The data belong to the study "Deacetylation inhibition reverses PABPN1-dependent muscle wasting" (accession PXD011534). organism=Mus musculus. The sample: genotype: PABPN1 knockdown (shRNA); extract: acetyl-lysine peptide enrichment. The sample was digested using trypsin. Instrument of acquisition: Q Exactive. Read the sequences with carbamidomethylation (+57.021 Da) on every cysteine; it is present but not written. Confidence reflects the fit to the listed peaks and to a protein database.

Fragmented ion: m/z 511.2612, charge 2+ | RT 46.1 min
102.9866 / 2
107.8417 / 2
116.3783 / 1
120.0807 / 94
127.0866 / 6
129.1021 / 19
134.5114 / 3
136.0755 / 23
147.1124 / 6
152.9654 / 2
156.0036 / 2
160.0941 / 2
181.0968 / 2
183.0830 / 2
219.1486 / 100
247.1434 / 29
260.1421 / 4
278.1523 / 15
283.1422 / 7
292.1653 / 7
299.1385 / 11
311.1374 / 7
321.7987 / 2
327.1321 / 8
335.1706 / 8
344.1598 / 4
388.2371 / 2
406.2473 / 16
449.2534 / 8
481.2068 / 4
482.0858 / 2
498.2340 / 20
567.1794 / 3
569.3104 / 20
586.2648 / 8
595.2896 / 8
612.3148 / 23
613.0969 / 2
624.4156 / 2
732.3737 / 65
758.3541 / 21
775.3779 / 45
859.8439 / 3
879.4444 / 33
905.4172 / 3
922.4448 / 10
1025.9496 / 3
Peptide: VFYYK(carb)MK (confidence 85%); else other (confidence 15%)
Modifications: carbamylation on K5; Chemical formula: C50H72N10O11S; Precursor mass error: -2.4 ppm; Intensity explained: 70%; Source protein: 14-3-3 protein epsilon (Ywhae, P62259); Residues: 119-125; Organism: Mus musculus; Precursor neutral mass: 1020.508 Da; Order not shown by the fragments: none
Ion assignments:
219.1486,a2
120.0807,F immonium
775.3779,y5
247.1434,b2
136.0755,Y immonium
612.3148,y4
758.3541,y5-NH3
498.2340,int YYK(carb)
129.1021,y1-H2O
278.1523,y2
299.1385,int YY-CO
922.4448,y6
449.2534,y3
595.2896,y4-NH3
335.1706,int YK(carb)
327.1321,int YY
311.1374,int FY
283.1422,int FY-CO
147.1124,y1
260.1421,y2-H2O
905.4172,y6-NH3